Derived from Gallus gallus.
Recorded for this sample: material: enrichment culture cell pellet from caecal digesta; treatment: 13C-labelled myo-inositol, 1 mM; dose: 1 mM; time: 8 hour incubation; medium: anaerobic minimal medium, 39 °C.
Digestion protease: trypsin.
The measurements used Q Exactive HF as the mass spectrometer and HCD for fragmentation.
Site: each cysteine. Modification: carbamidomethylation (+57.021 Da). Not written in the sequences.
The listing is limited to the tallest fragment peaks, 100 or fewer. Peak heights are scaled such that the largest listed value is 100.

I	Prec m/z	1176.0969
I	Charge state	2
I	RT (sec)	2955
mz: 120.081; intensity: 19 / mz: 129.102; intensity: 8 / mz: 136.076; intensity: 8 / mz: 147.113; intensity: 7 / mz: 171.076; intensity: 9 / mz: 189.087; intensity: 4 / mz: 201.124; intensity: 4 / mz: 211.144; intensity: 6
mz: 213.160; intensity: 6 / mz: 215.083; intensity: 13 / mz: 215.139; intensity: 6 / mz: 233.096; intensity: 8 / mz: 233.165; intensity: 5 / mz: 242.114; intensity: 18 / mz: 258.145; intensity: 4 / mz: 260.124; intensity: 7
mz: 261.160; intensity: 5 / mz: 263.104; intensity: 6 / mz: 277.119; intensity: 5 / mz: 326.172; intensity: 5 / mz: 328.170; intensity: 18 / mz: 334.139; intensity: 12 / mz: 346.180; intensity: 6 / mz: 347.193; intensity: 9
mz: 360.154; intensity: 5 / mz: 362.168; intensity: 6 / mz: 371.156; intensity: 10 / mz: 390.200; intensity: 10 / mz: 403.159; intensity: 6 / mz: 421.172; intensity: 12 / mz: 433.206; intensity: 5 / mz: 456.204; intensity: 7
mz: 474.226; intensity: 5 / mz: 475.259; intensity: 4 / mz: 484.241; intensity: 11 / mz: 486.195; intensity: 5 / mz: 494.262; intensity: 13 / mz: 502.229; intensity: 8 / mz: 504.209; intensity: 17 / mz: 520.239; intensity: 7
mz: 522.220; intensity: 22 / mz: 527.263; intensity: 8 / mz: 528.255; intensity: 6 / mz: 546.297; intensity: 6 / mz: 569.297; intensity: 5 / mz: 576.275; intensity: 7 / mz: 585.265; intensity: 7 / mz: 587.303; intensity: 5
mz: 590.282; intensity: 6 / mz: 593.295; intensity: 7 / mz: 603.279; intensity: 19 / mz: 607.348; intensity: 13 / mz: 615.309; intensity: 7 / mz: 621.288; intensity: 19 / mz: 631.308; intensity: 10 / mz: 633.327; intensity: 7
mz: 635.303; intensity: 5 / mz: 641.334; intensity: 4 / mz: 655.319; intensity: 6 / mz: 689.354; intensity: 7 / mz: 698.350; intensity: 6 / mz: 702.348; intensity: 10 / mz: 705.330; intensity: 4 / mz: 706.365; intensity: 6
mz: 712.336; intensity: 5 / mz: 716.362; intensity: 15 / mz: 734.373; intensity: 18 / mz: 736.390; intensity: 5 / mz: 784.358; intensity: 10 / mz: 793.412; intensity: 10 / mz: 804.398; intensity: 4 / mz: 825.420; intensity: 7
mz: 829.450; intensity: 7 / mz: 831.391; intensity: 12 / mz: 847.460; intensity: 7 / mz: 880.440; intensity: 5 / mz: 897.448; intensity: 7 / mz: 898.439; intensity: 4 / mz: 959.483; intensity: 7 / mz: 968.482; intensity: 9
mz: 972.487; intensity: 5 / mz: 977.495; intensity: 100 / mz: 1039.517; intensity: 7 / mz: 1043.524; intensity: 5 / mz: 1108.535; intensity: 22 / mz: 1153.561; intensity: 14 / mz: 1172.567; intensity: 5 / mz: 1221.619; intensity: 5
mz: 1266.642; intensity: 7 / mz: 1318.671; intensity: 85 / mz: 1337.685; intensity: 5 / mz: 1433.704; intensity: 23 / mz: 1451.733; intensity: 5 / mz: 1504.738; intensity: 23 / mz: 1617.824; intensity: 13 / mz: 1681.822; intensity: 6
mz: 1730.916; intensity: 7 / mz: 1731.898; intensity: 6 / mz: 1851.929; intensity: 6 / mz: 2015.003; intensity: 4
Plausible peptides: {"TSAFDVLLADPLMPSGELFAEK": "confident, 99%"}
Modified residues: none | Formula: C107H167N23O34S | Share of listed intensity explained: 65% | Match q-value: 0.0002 | Protein match: glucuronosyltransferase (UGT2A1, A0A8V0XIM9) | Residues: 183-204 | Species: Gallus gallus | Observed mass: 2350.179 Da | Order not shown by the fragments: T1-S2, F4-D5, A20-E21
Annotation:
147.113 y1
347.193 y3
494.262 y4
607.348 y5
736.390 y6
793.412 y7
880.440 y8
977.495 y9
1108.535 y10
1221.619 y11
1318.671 y12
1433.704 y13
1504.738 y14
1617.824 y15
1730.916 y16
189.087 b2
260.124 b3
522.220 b5
621.288 b6
734.373 b7
847.460 b8
129.102 y1-18
258.145 y2-18
959.483 y9-18
171.076 b2-18
242.114 b3-18
504.209 b5-18
603.279 b6-18
716.362 b7-18
829.450 b8-18
593.295 a6
211.144 PL internal
213.160 VL internal
233.165 LF-28 internal
261.160 LF internal
263.104 FD internal
326.172 DPL internal
334.139 AFD internal
362.168 FDV internal
371.156 PSGE internal
390.200 ELF internal
421.172 SAFD internal
433.206 AFDV internal
475.259 FDVL internal
484.241 PSGEL internal
631.308 PSGELF internal
120.081 F immonium